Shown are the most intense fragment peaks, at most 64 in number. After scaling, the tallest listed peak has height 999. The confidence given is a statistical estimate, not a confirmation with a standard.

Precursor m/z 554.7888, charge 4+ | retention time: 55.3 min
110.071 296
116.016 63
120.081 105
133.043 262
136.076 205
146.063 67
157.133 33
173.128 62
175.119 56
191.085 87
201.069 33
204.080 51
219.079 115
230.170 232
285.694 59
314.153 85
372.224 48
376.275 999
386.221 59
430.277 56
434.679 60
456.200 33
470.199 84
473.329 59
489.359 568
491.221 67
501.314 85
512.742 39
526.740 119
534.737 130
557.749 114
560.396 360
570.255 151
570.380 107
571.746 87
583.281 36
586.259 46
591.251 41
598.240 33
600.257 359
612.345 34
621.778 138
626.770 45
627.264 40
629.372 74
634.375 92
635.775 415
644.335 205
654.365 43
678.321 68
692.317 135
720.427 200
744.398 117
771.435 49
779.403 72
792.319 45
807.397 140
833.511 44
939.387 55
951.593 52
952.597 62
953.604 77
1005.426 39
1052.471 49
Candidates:
  MSIFGHSMGGHGALIC[+57.0215]ALK[+229.1629] - 99%
Modified residues: carbamidomethylation on C16 and a TMT 6/10/11-plex tag on K19
Chemical formula: C94[13C]4H159N26[15N]O25S3
Error: -0.3 ppm
Explained intensity: 57%
From protein: S-formylglutathione hydrolase (Esd, Q9R0P3)
Protein positions: 143-161
Protein's organism: Mus musculus
Residues the ladder does not order: M1-S2, I3-G10
Matched peaks:
110.071 296 immonium H
116.016 63 unknown
120.081 105 immonium F
133.043 262 immonium C(cam)
136.076 205 unknown
146.063 67 unknown
157.133 33 unknown
173.128 62 unknown
175.119 56 unknown
191.085 87 a2+
201.069 33 b2-H2O+
204.080 51 unknown
219.079 115 b2+
230.170 232 intact tag
285.694 59 unknown
314.153 85 b3-H2O+
372.224 48 unknown
376.275 999 y1+
386.221 59 unknown
430.277 56 unknown
434.679 60 unknown
456.200 33 unknown
470.199 84 unknown
473.329 59 unknown
489.359 568 y2+
491.221 67 unknown
501.314 85 unknown
512.742 39 unknown
526.740 119 unknown
534.737 130 unknown
557.749 114 unknown
560.396 360 y3+
570.255 151 unknown
570.380 107 unknown
571.746 87 b11++
583.281 36 unknown
586.259 46 unknown
591.251 41 b12-H2O++
598.240 33 unknown
600.257 359 b12++
612.345 34 unknown
621.778 138 unknown
626.770 45 b13-H2O++
627.264 40 unknown
629.372 74 unknown
634.375 92 unknown
635.775 415 b13++
644.335 205 unknown
654.365 43 unknown
678.321 68 unknown
692.317 135 b14++
720.427 200 y4+
744.398 117 unknown
771.435 49 unknown
779.403 72 unknown
792.319 45 unknown
807.397 140 unknown
833.511 44 y5+
939.387 55 unknown
951.593 52 unknown
952.597 62 unknown
953.604 77 unknown
1005.426 39 b10+
1052.471 49 unknown

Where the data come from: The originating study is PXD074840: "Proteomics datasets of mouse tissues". The sample under study is from Mus musculus. Sample conditions: strain: C57BL/6N; sex: male and female mixed in TMT set. Protease: trypsin. Instrument and fragmentation method: Orbitrap Exploris 240, HCD.